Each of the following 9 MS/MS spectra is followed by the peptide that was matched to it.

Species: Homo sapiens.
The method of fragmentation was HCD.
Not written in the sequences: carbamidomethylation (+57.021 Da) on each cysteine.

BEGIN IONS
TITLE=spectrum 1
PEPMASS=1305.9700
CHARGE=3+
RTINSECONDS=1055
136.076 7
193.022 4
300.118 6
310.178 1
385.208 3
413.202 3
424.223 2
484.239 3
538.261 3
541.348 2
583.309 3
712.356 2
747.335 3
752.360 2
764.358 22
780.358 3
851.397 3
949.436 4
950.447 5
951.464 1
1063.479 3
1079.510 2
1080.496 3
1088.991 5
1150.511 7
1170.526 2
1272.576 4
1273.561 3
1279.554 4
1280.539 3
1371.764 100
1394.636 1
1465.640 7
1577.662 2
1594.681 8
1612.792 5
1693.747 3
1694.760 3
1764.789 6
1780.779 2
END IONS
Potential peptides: {"TKNQVSLTCLVKGFYPSDIAVEWESNGQPENNYK": "90%"}
Modifications: only the fixed ones; Calculated monoisotopic mass: 3914.8785 Da; Bonds covered: 15 of 33; Measured neutral mass: 3914.888 Da
Peak identities: 764.358 -> y6, 1594.681 -> y13, 1465.640 -> y12, 136.076 -> immonium Y, 1150.511 -> y10, 1764.789 -> y15, 300.118 -> PSD internal, 1088.991 -> y19 2+, 1279.554 -> y11, 1272.576 -> y22 2+, 949.436 -> y8, 1694.760 -> y14 13C, 583.309 -> PSDIAV internal, 413.202 -> PSDI internal, 747.335 -> y6-NH3, 484.239 -> PSDIA internal, 538.261 -> y4, 1063.479 -> y9, 1693.747 -> y14, 1080.496 -> y19-NH3 2+, 1170.526 -> y20 2+, 1577.662 -> y13-NH3, 424.223 -> y3, 310.178 -> y2

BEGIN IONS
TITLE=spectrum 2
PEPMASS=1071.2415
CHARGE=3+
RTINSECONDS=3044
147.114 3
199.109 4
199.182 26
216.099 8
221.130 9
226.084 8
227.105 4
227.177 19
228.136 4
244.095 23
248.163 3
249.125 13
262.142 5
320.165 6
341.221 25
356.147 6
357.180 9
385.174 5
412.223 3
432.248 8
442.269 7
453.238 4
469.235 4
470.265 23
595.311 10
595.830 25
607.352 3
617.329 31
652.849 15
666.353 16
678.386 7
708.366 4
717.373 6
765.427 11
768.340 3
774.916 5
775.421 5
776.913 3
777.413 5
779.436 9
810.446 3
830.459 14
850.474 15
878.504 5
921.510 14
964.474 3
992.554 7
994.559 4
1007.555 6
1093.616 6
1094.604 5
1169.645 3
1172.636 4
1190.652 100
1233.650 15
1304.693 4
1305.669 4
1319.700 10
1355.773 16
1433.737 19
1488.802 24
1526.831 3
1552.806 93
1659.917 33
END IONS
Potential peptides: {"[Acetyl]-ATKDAGQISGLNVLRVINEPTAAALAYGLDK": "85%", "ATK[Acetyl]DAGQISGLNVLRVINEPTAAALAYGLDK": "5%"}
Modifications: acetylation on the N-terminus; Calculated monoisotopic mass: 3210.7248 Da; Bonds covered: 12 of 30; Measured neutral mass: 3210.703 Da
Peak identities for the leading candidate: 1190.652 -> y12, 595.830 -> y12 2+, 244.095 -> DAG internal, 1433.737 -> y14, 666.353 -> y6, 850.474 -> y8, 921.510 -> y9, 1319.700 -> y13, 595.311 -> y5, 779.436 -> y7, 357.180 -> INE internal, 432.248 -> y4, 992.554 -> y10, 717.373 -> y14 2+, 775.421 -> b15-NH3 2+, 262.142 -> y2, 708.366 -> y14-H2O 2+, 1172.636 -> y12-H2O, 412.223 -> PTAAA internal, 147.114 -> y1

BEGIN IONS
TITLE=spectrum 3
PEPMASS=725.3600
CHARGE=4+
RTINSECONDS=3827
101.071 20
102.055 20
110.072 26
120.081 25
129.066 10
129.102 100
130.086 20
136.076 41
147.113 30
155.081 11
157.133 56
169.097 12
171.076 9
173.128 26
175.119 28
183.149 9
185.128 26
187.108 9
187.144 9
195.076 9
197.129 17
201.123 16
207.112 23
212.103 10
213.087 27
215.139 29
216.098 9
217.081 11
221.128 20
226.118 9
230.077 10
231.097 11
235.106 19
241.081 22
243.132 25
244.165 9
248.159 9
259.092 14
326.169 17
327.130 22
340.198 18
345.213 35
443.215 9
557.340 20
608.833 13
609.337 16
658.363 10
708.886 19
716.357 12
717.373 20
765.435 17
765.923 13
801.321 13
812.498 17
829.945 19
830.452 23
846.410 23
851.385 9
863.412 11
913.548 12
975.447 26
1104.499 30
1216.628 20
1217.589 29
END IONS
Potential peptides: {"AIEEEGGDPDNIELTVSTDTPNKKPTK": "99%"}
Modifications: none; Calculated monoisotopic mass: 2897.4142 Da; Bonds covered: 13 of 26; Measured neutral mass: 2897.411 Da
Peak identities: 129.102 -> y1-H2O, 157.133 -> a2, 345.213 -> y3, 147.113 -> y1, 185.128 -> b2, 830.452 -> y15 2+ 13C, 327.130 -> PDN internal, 102.055 -> immonium E, 130.086 -> y1-NH3, 829.945 -> y15 2+, 708.886 -> y13 2+, 340.198 -> PNK internal, 765.435 -> y14 2+, 812.498 -> y7, 609.337 -> y11 2+ 13C, 608.833 -> y11 2+, 801.321 -> b8, 913.548 -> y8, 658.363 -> y12 2+, 230.077 -> GGD internal, 443.215 -> b4, 248.159 -> y2

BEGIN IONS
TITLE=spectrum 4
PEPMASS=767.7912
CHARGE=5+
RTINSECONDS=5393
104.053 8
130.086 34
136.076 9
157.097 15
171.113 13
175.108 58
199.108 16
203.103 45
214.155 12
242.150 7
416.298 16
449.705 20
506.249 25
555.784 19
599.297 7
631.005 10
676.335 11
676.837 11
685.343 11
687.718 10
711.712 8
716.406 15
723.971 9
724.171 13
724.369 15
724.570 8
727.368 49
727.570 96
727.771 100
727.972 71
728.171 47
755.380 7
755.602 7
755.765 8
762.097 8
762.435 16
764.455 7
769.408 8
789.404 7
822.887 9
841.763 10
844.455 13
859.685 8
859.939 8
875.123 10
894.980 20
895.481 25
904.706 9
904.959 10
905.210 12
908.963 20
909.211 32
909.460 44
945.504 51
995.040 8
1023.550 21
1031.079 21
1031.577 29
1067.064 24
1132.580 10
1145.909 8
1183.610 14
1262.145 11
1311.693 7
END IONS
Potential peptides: {"TTPTYGDLNHLVSATMSGVTTCLRFPGQLNADLRK": "90%"}
Modifications: only the fixed ones; Calculated monoisotopic mass: 3833.9193 Da; Bonds covered: 11 of 34; Measured neutral mass: 3833.920 Da
Peak identities: 727.771 -> y33 5+ 13C2, 727.570 -> y33 5+ 13C, 727.972 -> y33 5+ 13C3, 175.108 -> a2, 945.504 -> y16 2+, 727.368 -> y33 5+, 203.103 -> b2, 130.086 -> y1-NH3, 895.481 -> y15 2+ 13C, 1067.064 -> y19 2+, 1023.550 -> y18 2+, 894.980 -> y15 2+, 416.298 -> y3, 716.406 -> y6, 844.455 -> y14 2+, 1262.145 -> y23 2+, 1132.580 -> y20 2+, 841.763 -> y23 3+, 136.076 -> immonium Y, 995.040 -> y17 2+, 104.053 -> immonium M, 711.712 -> y19 3+

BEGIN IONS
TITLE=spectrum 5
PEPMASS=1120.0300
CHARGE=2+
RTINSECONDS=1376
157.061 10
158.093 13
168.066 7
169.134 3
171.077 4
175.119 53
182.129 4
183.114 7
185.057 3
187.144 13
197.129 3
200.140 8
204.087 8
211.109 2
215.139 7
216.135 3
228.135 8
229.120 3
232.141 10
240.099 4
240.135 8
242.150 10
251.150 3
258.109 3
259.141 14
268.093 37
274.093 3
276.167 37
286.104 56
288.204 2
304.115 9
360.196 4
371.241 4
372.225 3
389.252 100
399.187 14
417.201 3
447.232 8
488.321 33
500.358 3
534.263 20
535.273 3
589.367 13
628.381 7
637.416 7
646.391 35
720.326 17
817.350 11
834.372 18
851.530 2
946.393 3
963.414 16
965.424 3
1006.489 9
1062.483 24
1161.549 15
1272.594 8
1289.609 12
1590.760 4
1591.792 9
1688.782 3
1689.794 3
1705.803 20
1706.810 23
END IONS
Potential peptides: {"[Acetyl]-PHTRDSTIQVVENGESSQGR": "90%"}
Modifications: acetylation on the N-terminus; Calculated monoisotopic mass: 2238.0625 Da; Bonds covered: 12 of 19; Measured neutral mass: 2238.045 Da
Peak identities: 286.104 -> DST-H2O internal, 175.119 -> y1, 1062.483 -> y10, 1706.810 -> b15 13C, 1705.803 -> b15, 534.263 -> y5, 834.372 -> y8, 720.326 -> y7, 963.414 -> y9, 1161.549 -> y11, 158.093 -> y1-NH3, 1289.609 -> y12, 817.350 -> y8-NH3, 232.141 -> y2, 304.115 -> DST internal, 447.232 -> y4, 1272.594 -> y12-NH3, 360.196 -> y3, 1590.760 -> y15, 1689.794 -> b15-NH3 13C, 946.393 -> y9-NH3, 417.201 -> DSTI internal, 1688.782 -> b15-NH3

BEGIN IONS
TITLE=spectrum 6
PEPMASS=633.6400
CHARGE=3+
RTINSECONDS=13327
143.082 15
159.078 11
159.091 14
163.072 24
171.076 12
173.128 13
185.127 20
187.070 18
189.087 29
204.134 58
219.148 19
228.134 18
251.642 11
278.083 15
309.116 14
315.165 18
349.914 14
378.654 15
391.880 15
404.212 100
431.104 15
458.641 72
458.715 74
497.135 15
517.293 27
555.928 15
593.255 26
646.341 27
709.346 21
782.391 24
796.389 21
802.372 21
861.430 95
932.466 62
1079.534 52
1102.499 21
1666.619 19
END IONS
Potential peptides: {"STGEAFVQFASKEIAENA": "90%"}
Modifications: none; Calculated monoisotopic mass: 1897.9058 Da; Bonds covered: 5 of 17; Measured neutral mass: 1897.898 Da
Peak identities: 861.430 -> y8, 932.466 -> y9, 1079.534 -> y10, 189.087 -> b2, 593.255 -> b6, 802.372 -> b8-H2O, 187.070 -> y2-NH3, 171.076 -> b2-H2O

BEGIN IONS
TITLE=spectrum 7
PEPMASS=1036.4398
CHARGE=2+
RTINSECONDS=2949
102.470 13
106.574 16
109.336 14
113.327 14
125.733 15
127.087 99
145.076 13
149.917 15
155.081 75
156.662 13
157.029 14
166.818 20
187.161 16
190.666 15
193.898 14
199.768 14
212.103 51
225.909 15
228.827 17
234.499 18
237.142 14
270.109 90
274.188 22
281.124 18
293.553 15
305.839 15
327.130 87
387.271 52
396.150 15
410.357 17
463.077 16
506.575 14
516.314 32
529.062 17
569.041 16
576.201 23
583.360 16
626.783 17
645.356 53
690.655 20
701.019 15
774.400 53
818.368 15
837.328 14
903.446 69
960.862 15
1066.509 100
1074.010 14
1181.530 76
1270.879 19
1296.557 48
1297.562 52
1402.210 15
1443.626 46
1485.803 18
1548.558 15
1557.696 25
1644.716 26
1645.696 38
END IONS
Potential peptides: {"GPGDTSNFDDYEEEEIRV": "99%"}
Modifications: none; Calculated monoisotopic mass: 2070.8654 Da; Bonds covered: 14 of 17; Measured neutral mass: 2070.865 Da
Peak identities: 1066.509 -> y8, 127.087 -> a2, 270.109 -> PGD internal, 327.130 -> b4, 1181.530 -> y9, 155.081 -> b2, 903.446 -> y7, 774.400 -> y6, 645.356 -> y5, 1297.562 -> y10 13C, 387.271 -> y3, 212.103 -> b3, 1296.557 -> y10, 1443.626 -> y11, 516.314 -> y4, 1644.716 -> y13, 274.188 -> y2

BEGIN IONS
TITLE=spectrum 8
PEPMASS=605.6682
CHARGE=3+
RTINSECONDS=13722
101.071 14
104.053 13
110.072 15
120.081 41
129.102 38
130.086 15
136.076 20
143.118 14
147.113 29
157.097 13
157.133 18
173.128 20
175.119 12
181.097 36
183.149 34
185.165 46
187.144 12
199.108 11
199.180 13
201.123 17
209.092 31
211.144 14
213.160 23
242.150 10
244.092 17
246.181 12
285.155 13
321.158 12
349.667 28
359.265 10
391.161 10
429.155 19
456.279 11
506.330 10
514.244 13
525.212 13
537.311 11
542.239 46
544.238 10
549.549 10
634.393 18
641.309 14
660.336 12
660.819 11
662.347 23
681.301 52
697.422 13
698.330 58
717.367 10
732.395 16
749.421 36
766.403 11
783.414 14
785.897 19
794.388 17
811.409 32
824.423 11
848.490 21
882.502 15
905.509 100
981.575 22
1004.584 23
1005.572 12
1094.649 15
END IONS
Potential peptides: {"PCGNIVGLVGVDQFLVK": "99%"}
Modifications: only the fixed ones; Calculated monoisotopic mass: 1813.9760 Da; Bonds covered: 13 of 16; Measured neutral mass: 1813.983 Da
Peak identities: 905.509 -> y8, 698.330 -> b7, 681.301 -> b7-NH3, 542.239 -> b5, 185.165 -> IV-CO internal, 120.081 -> immonium F, 129.102 -> y1-H2O, 749.421 -> y6, 811.409 -> b8, 147.113 -> y1, 1004.584 -> y9, 213.160 -> IV internal, 848.490 -> y7, 429.155 -> b4, 634.393 -> y5, 244.092 -> DQ internal, 794.388 -> b8-NH3, 732.395 -> y6-NH3, 130.086 -> y1-NH3, 101.071 -> immonium Q, 783.414 -> a8, 641.309 -> b6, 285.155 -> GNI internal, 514.244 -> a5, 157.097 -> VG internal, 525.212 -> b5-NH3, 246.181 -> y2, 506.330 -> y4, 359.265 -> y3, 391.161 -> DQF internal

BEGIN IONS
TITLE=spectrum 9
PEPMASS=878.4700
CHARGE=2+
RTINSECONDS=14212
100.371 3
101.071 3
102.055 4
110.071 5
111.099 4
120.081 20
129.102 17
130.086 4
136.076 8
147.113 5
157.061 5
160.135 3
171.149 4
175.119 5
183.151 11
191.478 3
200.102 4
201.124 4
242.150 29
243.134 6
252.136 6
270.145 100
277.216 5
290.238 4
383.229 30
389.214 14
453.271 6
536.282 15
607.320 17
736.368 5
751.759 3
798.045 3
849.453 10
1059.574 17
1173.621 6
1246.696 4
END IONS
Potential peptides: {"[Acetyl]-QVLEANPILEAFGNAK": "99%"}
Modifications: acetylation on the N-terminus; Calculated monoisotopic mass: 1754.9203 Da; Bonds covered: 10 of 15; Measured neutral mass: 1754.925 Da
Peak identities: 270.145 -> b2, 383.229 -> b3, 242.150 -> a2, 120.081 -> immonium F, 1059.574 -> y10, 607.320 -> y6, 129.102 -> y1-H2O, 536.282 -> y5, 389.214 -> y4, 849.453 -> y8, 1173.621 -> y11, 453.271 -> PILE internal, 252.136 -> b2-H2O, 243.134 -> LE internal, 147.113 -> y1, 736.368 -> y7, 130.086 -> y1-NH3, 201.124 -> y2-NH3, 102.055 -> immonium E, 101.071 -> immonium Q